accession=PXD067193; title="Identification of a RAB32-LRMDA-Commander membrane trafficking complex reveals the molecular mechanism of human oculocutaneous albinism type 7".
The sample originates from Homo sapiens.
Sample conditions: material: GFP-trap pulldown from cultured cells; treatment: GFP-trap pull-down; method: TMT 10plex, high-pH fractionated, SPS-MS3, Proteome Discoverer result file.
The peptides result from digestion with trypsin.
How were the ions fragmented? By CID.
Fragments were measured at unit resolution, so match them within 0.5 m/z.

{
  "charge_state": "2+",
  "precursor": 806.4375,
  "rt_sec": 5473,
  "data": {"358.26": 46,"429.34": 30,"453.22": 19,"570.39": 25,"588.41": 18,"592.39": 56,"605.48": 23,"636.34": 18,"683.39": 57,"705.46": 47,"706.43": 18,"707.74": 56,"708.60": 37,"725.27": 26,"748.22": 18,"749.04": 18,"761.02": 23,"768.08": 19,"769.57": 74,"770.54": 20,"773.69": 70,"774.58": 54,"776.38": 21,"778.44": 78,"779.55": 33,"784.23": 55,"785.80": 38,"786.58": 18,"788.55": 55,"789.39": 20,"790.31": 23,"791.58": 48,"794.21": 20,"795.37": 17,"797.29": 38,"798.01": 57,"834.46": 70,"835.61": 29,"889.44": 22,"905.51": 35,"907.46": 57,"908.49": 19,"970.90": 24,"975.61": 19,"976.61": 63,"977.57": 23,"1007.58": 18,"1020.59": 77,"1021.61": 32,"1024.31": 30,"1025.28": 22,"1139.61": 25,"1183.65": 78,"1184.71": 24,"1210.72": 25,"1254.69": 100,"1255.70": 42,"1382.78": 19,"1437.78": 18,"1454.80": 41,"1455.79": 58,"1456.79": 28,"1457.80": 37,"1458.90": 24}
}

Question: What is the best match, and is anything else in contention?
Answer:
* (+229.16)-QAYLEAAYAAGVR - firm, 99%

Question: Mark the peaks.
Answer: 358.26 b1, 429.34 b2, 592.39 b3, 636.34 y6, 705.46 b4, 706.43 b4 M+1, 778.44 y8, 779.55 y8 M+1, 797.29 precursor-H2O^2, 834.46 b5, 835.61 b5 M+1, 889.44 y9-H2O, 905.51 b6, 907.46 y9, 908.49 y9 M+1, 976.61 b7, 977.57 b7 M+1, 1020.59 y10, 1021.61 y10 M+1, 1139.61 b8, 1183.65 y11, 1184.71 y11 M+1, 1210.72 b9, 1254.69 y12, 1255.70 y12 M+1, 1437.78 b12

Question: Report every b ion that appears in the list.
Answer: b1, b2, b3, b4, b5, b6, b7, b8, b9 and b12.